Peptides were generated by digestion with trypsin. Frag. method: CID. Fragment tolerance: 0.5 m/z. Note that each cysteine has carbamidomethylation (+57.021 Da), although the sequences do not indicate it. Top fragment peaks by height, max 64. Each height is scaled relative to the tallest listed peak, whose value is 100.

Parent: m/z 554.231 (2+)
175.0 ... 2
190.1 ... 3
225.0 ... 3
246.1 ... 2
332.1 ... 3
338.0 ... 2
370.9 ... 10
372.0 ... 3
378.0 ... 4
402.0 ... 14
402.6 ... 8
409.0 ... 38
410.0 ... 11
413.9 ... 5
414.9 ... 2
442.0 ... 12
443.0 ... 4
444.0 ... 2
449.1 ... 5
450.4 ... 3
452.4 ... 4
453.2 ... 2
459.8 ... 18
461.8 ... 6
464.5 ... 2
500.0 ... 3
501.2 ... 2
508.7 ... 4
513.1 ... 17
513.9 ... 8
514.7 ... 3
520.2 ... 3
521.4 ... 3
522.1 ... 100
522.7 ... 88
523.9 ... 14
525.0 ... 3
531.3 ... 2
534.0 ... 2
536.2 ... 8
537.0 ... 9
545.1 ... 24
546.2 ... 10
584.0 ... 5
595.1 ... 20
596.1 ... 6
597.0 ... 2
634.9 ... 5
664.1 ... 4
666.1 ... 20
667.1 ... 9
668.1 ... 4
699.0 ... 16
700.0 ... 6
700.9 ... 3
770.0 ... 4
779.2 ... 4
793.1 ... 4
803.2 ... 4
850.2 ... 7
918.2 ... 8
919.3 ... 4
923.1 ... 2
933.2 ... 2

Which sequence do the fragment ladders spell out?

The precursor ion at m/z 554.231 carries charge 2+, so its neutral mass is 1106.447 Da.

y ladder, starting at 19.018 for water plus a proton, read from the C-terminus:
y1 175.0: +156.0 = R
y2 338.0: +163.0 = Y
y3 409.0: +71.0 = A
y? 595.1: +186.1 = a gap (could be W, or A + D, or E + G, or S + V, in either order)
y? 666.1: +71.0 = A
y? 803.2: +137.1 = H
y? 918.2: +115.0 = D
Final y -> MH+: 189.3 = a gap of unknown composition

b series, read from the N-terminus, starting from a proton (1.007):
b? 442.0: +441.0 = a gap of unknown composition
b? 513.1: +71.1 = A
b? 584.0: +70.9 = A
b? 699.0: +115.0 = D
b? 770.0: +71.0 = A
b? 933.2: +163.2 = Y
Step from the final b ion to the whole peptide (MH+ - H2O): 156.2 = R

These steps get as far as [189.3 Da]DHAADAYR, leaving the gaps open.

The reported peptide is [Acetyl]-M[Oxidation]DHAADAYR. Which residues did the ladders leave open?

- [Acetyl]-M[Oxidation]: calculated 189.046, observed 189.3
Calculated mass 1106.445 Da; observed 1106.447 Da.

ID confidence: secure, 99%
Peaks accounted for: {"175.0": "y1+", "338.0": "y2+", "402.0": "y7++", "409.0": "y3+", "410.0": "y3+ isotope", "413.9": "a3+", "442.0": "b3+", "443.0": "b3+ isotope", "459.8": "y8++", "513.1": "b4+", "545.1": "prec-H2O++", "584.0": "b5+", "595.1": "y5+", "596.1": "y5+ isotope", "666.1": "y6+", "667.1": "y6+ isotope", "699.0": "b6+", "700.0": "b6+ isotope", "770.0": "b7+", "803.2": "y7+", "918.2": "y8+", "919.3": "y8+ isotope", "933.2": "b8+"}